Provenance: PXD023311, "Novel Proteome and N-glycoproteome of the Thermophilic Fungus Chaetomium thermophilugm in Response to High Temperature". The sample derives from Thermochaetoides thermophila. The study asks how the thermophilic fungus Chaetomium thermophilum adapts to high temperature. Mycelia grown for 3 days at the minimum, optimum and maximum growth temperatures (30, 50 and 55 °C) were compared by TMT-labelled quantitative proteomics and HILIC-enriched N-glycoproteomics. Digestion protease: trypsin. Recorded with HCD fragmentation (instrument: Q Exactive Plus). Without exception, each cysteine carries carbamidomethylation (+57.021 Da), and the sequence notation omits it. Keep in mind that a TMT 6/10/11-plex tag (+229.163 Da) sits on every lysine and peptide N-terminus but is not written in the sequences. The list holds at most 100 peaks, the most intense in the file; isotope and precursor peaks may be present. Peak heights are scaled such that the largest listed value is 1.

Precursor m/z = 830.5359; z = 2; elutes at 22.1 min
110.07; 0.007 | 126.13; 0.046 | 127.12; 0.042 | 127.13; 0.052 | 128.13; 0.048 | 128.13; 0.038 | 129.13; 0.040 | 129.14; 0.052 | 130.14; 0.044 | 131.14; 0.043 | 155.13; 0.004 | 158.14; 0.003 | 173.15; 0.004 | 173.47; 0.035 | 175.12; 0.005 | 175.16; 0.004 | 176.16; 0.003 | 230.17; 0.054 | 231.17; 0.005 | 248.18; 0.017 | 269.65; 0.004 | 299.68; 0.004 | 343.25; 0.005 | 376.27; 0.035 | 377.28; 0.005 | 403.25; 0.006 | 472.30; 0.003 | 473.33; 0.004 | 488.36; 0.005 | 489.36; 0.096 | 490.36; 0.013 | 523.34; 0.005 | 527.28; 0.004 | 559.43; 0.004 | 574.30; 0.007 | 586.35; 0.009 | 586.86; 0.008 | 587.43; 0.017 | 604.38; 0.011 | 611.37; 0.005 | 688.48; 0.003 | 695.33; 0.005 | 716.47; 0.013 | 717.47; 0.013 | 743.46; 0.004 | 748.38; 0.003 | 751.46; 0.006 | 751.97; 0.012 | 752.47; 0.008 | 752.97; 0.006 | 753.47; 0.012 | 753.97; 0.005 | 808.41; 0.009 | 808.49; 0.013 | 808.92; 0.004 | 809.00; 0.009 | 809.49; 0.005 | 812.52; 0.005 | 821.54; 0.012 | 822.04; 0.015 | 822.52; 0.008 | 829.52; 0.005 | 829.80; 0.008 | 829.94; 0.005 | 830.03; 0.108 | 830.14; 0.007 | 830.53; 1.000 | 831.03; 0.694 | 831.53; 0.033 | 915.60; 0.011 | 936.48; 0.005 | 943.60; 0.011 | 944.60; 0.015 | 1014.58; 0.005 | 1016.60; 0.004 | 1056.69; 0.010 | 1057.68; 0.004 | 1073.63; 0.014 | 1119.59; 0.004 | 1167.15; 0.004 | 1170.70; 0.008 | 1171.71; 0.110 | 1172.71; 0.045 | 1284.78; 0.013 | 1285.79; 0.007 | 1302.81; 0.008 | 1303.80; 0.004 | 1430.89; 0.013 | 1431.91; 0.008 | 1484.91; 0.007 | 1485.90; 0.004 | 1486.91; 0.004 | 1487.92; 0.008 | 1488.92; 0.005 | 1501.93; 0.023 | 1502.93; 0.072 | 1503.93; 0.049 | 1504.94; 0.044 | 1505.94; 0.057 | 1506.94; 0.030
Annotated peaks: 126.13 (tag reporter), 127.12 (tag reporter), 127.13 (tag reporter), 128.13 (tag reporter), 128.13 (tag reporter), 129.13 (tag reporter), 129.14 (tag reporter), 130.14 (tag reporter), 131.14 (tag reporter), 230.17 (intact tag), 231.17 (intact tag isotope), 376.27 (y1), 377.28 (y1 isotope), 472.30 (b4++), 489.36 (y2), 490.36 (y2 isotope), 559.43 (a1), 586.35 (b6++), 586.86 (b6++ isotope), 587.43 (b1), 604.38 (y3), 688.48 (a2), 716.47 (b2), 830.53 (p++), 831.03 (p++ isotope), 831.53 (p++ 2nd isotope), 915.60 (a4), 943.60 (b4), 944.60 (y6), 1056.69 (b5), 1057.68 (b5 isotope), 1073.63 (y7), 1171.71 (b6), 1172.71 (b6 isotope), 1284.78 (b7), 1285.79 (b7 isotope)
Best hit: KENILDLK
Probability correct: 95%
Modifications: only the fixed ones | Formula: C67[13C]12H137N14[15N]3O20 | Calculated mass: 1659.0539 Da | Precursor mass error: +2.0 ppm | Intensity explained: 77% | Bond coverage: 6 of 7 | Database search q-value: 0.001 | Species: Chaetomium thermophilum